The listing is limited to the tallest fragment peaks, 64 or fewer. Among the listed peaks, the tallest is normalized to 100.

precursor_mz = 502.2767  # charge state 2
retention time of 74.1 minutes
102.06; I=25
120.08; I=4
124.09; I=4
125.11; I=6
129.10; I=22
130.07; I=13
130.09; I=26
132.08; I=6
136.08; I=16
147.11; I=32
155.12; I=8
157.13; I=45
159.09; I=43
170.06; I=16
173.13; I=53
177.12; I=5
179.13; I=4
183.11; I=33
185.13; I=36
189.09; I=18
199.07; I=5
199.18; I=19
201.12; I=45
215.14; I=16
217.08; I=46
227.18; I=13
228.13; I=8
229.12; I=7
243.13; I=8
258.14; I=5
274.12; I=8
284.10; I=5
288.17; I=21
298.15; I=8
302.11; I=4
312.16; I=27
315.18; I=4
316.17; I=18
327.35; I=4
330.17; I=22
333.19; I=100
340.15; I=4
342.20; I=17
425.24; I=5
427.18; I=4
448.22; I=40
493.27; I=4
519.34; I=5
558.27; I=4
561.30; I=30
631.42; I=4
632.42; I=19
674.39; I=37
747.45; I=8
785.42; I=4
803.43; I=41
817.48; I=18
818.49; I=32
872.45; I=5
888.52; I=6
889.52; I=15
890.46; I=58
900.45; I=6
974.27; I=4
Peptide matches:
- LSELIDWK, possible
- LSELLDWK, possible
The sequence fits with Ile and with Leu.
Neutral mass: 1002.539 Da
Identified fragments for the leading candidate: 147.11 y1 | 333.19 y2 | 448.22 y3 | 561.30 y4 | 674.39 y5 | 803.43 y6 | 890.46 y7 | 201.12 b2 | 330.17 b3 | 129.10 y1-H2O | 130.09 y1-NH3 | 315.18 y2-H2O | 316.17 y2-NH3 | 785.42 y6-H2O | 872.45 y7-H2O | 183.11 b2-H2O | 312.16 b3-H2O | 425.24 b4-H2O | 173.13 a2 | 493.27 p-H2O 2+ | 189.09 int SE-CO | 199.07 int SE-H2O | 199.18 int LI-CO | 215.14 int EL-CO | 217.08 int SE | 227.18 int LI | 229.12 int ID | 243.13 int EL | 274.12 int DW-CO | 302.11 int DW | 342.20 int LID | 102.06 imm. E | 159.09 imm. W

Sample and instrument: The sample was obtained from Brugia malayi. Recorded for this sample: material: whole worms; time: adult female; treatment: PNGase F deglycosylation in 18O water; extract: total tryptic peptides (no enrichment). Proteolysis was carried out with trypsin. Instrument used: Q Exactive. Fragmentation used: HCD.